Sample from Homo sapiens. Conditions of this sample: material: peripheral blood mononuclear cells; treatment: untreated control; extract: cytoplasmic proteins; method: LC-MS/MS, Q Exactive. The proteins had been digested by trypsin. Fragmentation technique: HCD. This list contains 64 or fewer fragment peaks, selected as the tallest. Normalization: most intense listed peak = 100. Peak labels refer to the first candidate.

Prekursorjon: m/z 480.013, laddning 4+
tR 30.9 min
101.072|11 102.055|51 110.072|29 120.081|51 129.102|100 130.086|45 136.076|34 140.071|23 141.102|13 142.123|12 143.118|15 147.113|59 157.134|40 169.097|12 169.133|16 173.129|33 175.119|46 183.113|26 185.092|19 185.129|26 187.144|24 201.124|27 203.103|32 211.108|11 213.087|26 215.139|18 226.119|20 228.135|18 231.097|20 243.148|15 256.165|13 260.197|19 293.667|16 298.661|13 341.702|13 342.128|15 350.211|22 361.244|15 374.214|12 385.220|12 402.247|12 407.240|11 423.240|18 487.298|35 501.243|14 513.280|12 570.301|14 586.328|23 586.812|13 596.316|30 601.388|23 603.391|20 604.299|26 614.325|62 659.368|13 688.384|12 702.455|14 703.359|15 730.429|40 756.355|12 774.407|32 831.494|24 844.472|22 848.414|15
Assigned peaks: {"y1 +K": 147.113, "y2 +L": 260.197, "y3 +T": 361.244, "y6 +VNK": 702.455, "y7 +E": 831.494, "b3 +LDR": 385.220, "b4 +Q": 513.280, "b5 +T": 614.325, "y1-H2O": 129.102, "y1-NH3": 130.086, "y10-H2O^2": 586.812, "b2-H2O": 211.108, "b5-H2O": 596.316, "b5-H2O^2": 298.661, "a2": 201.124, "a5": 586.328, "int. DRQT": 501.243, "imm(Q)": 101.072, "imm(E)": 102.055}
Best match: LDRQTIETEEVNKTLK 99%
Molecular formula: C81H141N23O30; Monoisotopic mass: 1916.0215 Da; Explained intensity: 36%; Cleavages seen: 8 of 15; Organism: Homo sapiens; Measured neutral mass: 1916.023 Da; Stretches of unproven order: L1-R3, I6-E9, V11-K13